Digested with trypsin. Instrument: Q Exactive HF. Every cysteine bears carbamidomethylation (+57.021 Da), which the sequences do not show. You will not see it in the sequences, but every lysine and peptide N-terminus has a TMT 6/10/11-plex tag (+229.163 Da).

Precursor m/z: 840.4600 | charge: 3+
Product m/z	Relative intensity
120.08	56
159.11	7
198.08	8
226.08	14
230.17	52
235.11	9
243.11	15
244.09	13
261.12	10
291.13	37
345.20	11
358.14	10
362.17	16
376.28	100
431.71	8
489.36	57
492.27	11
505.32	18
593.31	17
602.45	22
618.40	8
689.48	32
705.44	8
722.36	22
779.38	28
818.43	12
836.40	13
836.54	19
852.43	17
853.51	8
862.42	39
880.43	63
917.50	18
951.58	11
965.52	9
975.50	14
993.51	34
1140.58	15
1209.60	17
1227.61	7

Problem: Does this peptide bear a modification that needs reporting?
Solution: No, none.

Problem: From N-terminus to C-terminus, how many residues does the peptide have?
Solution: The peptide has 18 residues.

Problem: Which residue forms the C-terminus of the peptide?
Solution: Lysine (K)

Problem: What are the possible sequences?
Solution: DFTEGTLFSVNQDFSLIK (very high, 99%)

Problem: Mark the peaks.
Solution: 120.08 is F immonium, 230.17 is intact tag, 235.11 is internal FS, 243.11 is internal NQ, 244.09 is internal QD, 345.20 is b1+, 358.14 is internal NQD, 376.28 is y1+, 489.36 is y2+, 492.27 is b2+, 593.31 is b3+, 602.45 is y3+, 689.48 is y4+, 722.36 is b4+, 779.38 is b5+, 836.54 is y5+, 852.43 is a6+, 862.42 is b6-H2O+, 880.43 is b6+, 951.58 is y6+, 965.52 is a7+, 975.50 is b7-H2O+, 993.51 is b7+, 1140.58 is b8+, 1209.60 is b9-H2O+, 1227.61 is b9+

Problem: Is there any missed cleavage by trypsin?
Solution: None were missed.

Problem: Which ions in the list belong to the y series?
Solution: y1, y2, y3, y4, y5 and y6.

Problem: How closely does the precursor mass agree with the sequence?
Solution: Computed m/z 840.4526, giving +8.8 ppm error.

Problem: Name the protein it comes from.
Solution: Cullin-5 (Cul5, Q9D5V5), residues 659 to 676.